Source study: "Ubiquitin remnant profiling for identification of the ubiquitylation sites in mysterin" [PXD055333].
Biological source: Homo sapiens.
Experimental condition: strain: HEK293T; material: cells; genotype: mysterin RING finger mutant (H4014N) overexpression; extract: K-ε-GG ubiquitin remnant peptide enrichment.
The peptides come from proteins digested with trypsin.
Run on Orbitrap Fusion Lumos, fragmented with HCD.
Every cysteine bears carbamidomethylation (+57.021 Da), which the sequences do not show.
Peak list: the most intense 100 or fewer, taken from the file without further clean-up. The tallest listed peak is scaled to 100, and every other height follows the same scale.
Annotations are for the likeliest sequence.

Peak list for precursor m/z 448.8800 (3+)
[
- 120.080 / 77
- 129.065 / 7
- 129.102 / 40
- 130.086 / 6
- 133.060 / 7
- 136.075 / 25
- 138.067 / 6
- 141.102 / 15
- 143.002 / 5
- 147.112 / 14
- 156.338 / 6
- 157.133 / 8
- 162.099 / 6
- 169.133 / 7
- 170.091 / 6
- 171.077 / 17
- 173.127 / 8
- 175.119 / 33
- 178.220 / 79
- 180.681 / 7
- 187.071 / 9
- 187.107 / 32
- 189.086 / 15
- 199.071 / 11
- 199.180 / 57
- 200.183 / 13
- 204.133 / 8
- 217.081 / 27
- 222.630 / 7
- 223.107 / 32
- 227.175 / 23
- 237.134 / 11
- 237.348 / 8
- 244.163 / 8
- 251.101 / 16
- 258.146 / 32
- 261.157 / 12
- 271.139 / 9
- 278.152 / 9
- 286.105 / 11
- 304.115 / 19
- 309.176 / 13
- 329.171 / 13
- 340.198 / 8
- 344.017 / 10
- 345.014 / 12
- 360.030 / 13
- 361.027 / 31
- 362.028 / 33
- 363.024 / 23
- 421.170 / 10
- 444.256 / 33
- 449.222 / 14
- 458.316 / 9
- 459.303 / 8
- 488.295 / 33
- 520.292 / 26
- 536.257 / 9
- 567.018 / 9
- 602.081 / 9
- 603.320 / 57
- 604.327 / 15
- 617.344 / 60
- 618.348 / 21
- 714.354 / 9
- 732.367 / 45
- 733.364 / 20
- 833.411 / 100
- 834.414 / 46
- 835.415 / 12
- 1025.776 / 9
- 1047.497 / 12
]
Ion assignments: 120.080 is imm F; 129.102 is y1-H2O+; 130.086 is y1-NH3+; 136.075 is imm Y; 147.112 is y1+; 189.086 is a2+; 199.071 is b2-H2O+; 217.081 is b2+; 278.152 is y2+; 286.105 is b3-H2O+; 304.115 is b3+; 309.176 is y4++; 520.292 is y3+; 617.344 is y4+; 618.348 is y4+ M+1; 714.354 is y5-NH3+
Match: TDSYFNPK(gg)MK
Reliability: 99%
Molecular formula: C59H89N15O19S | Error: +0.1 ppm | Explained intensity: 26% | Protein: tRNA (guanine(27)-N(2))-dimethyltransferase (TRMT1L, Q7Z2T5) | Protein's organism: Homo sapiens | Observed mass: 1343.618 Da | Order taken from the database: T1-D2, Y4-N6